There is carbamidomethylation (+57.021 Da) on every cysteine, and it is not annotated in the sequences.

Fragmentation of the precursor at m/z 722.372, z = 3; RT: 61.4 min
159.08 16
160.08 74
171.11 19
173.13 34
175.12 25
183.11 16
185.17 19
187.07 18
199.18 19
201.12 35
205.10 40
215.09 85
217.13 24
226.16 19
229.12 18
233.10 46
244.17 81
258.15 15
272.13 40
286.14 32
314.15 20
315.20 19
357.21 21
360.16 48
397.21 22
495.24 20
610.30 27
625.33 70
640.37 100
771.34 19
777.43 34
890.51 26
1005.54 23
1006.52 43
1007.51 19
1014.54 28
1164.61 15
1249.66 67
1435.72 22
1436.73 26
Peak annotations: internal GE-CO at 159.08; internal IG at 171.11; internal TV-CO at 173.13; internal TV-H2O at 183.11; internal GE at 187.07; internal TV at 201.12; a2 at 205.10; b2-H2O at 215.09; y2-H2O at 226.16; internal DI at 229.12; b2 at 233.10; y2 at 244.17; internal TVG at 258.15; internal VGD at 272.13; internal GDI at 286.14; b3-H2O at 314.15; y3 at 315.20; internal PFD at 360.16; internal IGEP at 397.21; internal PFDIH at 610.30; y11^2 at 625.33; y6 at 640.37; y7 at 777.43; y8 at 890.51; y9 at 1005.54; y11 at 1249.66; y13 at 1435.72; y13 M+1 at 1436.73
Matches:
1. MTVGDIIGEPFDIHPEVAPK, 90%
Modifications: none | Cleavages seen: 9 of 19 | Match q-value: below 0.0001 | Source protein: Dipeptide ABC transporter ATP-binding protein (OGH68_23890, A0ABY6IE24) | Location: 151-170 | Organism: Streptomyces peucetius | Order taken from the database: M1-T2, V3-I7, G8-E9, P10-F11, P15-V17, P19-K20

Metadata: Source species: Streptomyces peucetius subsp. caesius. For digestion, trypsin was used. Instrument: Q Exactive HF (fragmentation by HCD).